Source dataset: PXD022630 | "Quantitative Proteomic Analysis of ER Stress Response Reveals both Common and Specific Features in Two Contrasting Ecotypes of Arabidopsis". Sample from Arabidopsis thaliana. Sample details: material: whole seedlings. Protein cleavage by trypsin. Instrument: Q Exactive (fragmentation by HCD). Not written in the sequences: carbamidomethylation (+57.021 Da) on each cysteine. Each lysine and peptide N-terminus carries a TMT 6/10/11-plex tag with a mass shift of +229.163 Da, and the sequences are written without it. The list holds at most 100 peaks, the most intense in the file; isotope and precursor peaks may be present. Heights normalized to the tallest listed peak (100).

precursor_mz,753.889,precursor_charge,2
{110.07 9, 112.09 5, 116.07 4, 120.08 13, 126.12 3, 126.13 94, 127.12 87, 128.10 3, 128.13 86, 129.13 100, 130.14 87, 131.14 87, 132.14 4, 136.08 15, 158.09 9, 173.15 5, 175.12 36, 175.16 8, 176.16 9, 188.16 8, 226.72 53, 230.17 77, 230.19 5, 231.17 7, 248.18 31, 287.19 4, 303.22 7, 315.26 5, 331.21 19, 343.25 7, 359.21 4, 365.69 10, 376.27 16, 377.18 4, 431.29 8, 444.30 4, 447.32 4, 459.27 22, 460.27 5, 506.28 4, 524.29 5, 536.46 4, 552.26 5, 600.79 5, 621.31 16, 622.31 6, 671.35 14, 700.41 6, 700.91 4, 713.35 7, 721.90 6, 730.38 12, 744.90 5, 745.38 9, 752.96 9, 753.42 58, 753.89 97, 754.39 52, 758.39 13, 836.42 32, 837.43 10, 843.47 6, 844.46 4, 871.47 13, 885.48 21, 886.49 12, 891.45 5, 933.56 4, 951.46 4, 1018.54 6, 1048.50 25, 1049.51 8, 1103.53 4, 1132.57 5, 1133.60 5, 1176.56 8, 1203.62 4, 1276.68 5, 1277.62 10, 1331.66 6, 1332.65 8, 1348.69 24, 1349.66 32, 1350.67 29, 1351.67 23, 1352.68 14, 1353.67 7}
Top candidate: TQPDSLFNAER 0.99
Formula: C62[13C]4H104N17[15N]O22; Theoretical neutral mass: 1505.7677 Da; Cleavages seen: 10 of 10; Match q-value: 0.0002
Peak identities:
| m/z | ion |
|---|---|
| 129.13 | reporter ion |
| 753.89 | precursor++ |
| 126.13 | reporter ion |
| 131.14 | reporter ion |
| 130.14 | reporter ion |
| 127.12 | reporter ion |
| 128.13 | reporter ion |
| 230.17 | intact tag |
| 754.39 | precursor++ isotope |
| 175.12 | y1 |
| 836.42 | y7 |
| 1048.50 | y9 |
| 459.27 | b2 |
| 331.21 | b1 |
| 671.35 | b4 |
| 871.47 | b6 |
| 758.39 | b5 |
| 120.08 | immonium F |
| 837.43 | y7 isotope |
| 745.38 | precursor-NH3++ |
| 158.09 | y1-NH3 |
| 1049.51 | y9 isotope |
| 1332.65 | b10 |
| 1176.56 | y10 |
| 431.29 | a2 |
| 231.17 | intact tag isotope |
| 303.22 | a1 |
| 843.47 | a6 |
| 1018.54 | b7 |
| 460.27 | b2 isotope |
| 1132.57 | b8 |
| 112.09 | immonium R-NH3 |
| 1203.62 | b9 |
| 951.46 | y8 |
| 132.14 | reporter ion isotope |
| 126.12 | reporter ion |